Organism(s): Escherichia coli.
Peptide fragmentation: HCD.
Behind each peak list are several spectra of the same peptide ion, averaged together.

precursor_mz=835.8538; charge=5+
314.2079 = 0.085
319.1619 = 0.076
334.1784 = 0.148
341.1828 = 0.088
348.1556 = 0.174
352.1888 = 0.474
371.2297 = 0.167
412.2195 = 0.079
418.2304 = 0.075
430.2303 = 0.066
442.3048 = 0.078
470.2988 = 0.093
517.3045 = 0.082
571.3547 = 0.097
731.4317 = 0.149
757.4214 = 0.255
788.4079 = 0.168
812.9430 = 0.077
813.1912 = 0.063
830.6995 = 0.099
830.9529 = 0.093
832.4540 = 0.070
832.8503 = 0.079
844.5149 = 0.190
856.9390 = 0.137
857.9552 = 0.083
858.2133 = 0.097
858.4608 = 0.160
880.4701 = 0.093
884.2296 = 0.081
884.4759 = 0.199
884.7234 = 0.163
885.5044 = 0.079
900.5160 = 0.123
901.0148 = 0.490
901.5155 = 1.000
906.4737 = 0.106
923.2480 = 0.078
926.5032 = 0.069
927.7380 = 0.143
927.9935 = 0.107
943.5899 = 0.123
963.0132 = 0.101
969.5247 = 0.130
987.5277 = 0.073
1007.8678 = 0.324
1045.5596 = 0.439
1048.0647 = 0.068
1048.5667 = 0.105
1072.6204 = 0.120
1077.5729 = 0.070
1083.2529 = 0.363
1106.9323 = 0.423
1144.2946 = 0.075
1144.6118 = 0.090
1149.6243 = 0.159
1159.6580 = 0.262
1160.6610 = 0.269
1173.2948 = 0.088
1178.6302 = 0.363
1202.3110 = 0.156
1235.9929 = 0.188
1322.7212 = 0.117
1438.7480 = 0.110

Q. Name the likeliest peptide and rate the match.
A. {"IVTGVTASQALLDEAVRLGADAVIVHHGYFWKGESPVIR": "firm, 99%"}

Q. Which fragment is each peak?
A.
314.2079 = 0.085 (b3)
319.1619 = 0.076 (?)
334.1784 = 0.148 (?)
341.1828 = 0.088 (?)
348.1556 = 0.174 (?)
352.1888 = 0.474 (?)
371.2297 = 0.167 (b4)
412.2195 = 0.079 (?)
418.2304 = 0.075 (?)
430.2303 = 0.066 (?)
442.3048 = 0.078 (a5)
470.2988 = 0.093 (b5)
517.3045 = 0.082 (?)
571.3547 = 0.097 (?)
731.4317 = 0.149 (?)
757.4214 = 0.255 (y7)
788.4079 = 0.168 (y13^2)
812.9430 = 0.077 (?)
813.1912 = 0.063 (?)
830.6995 = 0.099 (?)
830.9529 = 0.093 (?)
832.4540 = 0.070 (p-NH3^5)
832.8503 = 0.079 (?)
844.5149 = 0.190 (?)
856.9390 = 0.137 (y14^2)
857.9552 = 0.083 (?)
858.2133 = 0.097 (?)
858.4608 = 0.160 (?)
880.4701 = 0.093 (?)
884.2296 = 0.081 (?)
884.4759 = 0.199 (?)
884.7234 = 0.163 (?)
885.5044 = 0.079 (?)
900.5160 = 0.123 (?)
901.0148 = 0.490 (?)
901.5155 = 1.000 (?)
906.4737 = 0.106 (y15^2)
923.2480 = 0.078 (?)
926.5032 = 0.069 (y25^3)
927.7380 = 0.143 (?)
927.9935 = 0.107 (?)
943.5899 = 0.123 (?)
963.0132 = 0.101 (y16^2)
969.5247 = 0.130 (y26^3)
987.5277 = 0.073 (?)
1007.8678 = 0.324 (y27^3)
1045.5596 = 0.439 (y28^3)
1048.0647 = 0.068 (y18^2)
1048.5667 = 0.105 (y18^2+i)
1072.6204 = 0.120 (?)
1077.5729 = 0.070 (?)
1083.2529 = 0.363 (y29^3)
1106.9323 = 0.423 (y30^3)
1144.2946 = 0.075 (?)
1144.6118 = 0.090 (?)
1149.6243 = 0.159 (y31^3)
1159.6580 = 0.262 (?)
1160.6610 = 0.269 (?)
1173.2948 = 0.088 (?)
1178.6302 = 0.363 (y32^3)
1202.3110 = 0.156 (b34^3)
1235.9929 = 0.188 (y34^3)
1322.7212 = 0.117 (?)
1438.7480 = 0.110 (y12)

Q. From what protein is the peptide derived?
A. GTP cyclohydrolase 1 type 2 homolog (ybgI, P0AFP6), residues 38 to 76.

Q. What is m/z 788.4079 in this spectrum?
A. The signal at m/z 788.4079 corresponds to y13^2, namely the last 13 residues (HGYFWKGESPVIR), charge 2+.